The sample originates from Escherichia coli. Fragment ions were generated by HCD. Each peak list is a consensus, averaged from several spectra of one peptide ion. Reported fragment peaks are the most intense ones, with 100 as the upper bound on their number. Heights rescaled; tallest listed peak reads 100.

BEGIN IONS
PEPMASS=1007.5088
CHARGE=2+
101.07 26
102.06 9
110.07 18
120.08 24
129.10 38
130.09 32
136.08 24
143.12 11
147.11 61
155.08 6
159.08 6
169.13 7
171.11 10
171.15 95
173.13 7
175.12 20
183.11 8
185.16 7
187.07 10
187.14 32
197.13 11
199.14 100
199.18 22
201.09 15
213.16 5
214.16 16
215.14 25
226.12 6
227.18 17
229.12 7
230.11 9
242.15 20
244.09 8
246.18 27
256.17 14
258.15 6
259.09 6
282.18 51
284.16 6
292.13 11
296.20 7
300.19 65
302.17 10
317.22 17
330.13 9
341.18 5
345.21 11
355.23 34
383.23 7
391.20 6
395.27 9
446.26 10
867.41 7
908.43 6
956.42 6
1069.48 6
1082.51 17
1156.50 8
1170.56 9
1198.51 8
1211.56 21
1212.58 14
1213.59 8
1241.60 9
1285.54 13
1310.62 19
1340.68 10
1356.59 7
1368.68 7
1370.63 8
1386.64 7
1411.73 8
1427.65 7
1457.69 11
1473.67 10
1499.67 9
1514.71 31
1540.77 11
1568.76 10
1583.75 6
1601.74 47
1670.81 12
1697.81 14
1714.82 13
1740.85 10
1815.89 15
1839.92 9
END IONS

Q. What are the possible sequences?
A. VVTLSGFVESQAQAEEAVK + a sodium ion in place of a proton (+21.982 Da) (site open) 0.99

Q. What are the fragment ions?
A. 147.11 (y1); 246.18 (y2); 317.22 (y3); 446.26 (y4); 867.41 (y8); 1082.51 (y10); 1211.56 (y11); 1310.62 (y12); 1457.69 (y13); 1514.71 (y14); 1601.74 (y15); 1714.82 (y16); 1815.89 (y17); 199.14 (b2); 300.19 (b3); 1568.76 (b15); 1697.81 (b16); 129.10 (y1-H2O); 130.09 (y1-NH3); 282.18 (b3-H2O); 395.27 (b4-H2O); 171.15 (a2); 1540.77 (a15); 143.12 (int. AV-CO); 171.11 (int. AV); 187.14 (int. TL-CO); 197.13 (int. TL-H2O); 201.09 (int. EA); 215.14 (int. TL); 229.12 (int. VE); 258.15 (int. LSG); 284.16 (int. TLS-H2O); 292.13 (int. SGF); 302.17 (int. TLS); 391.20 (int. SGFV); 101.07 (imm(Q)); 102.06 (imm(E)); 120.08 (imm(F)); 1212.58 (y11 iso1); 1213.59 (y11 iso2)

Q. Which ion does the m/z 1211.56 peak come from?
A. m/z 1211.56 = y11; the last 11 residues (ESQAQAEEAVK), charge 1+.

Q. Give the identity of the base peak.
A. The m/z 199.14 peak is b2, meaning the first 2 residues (VV), charge 1+.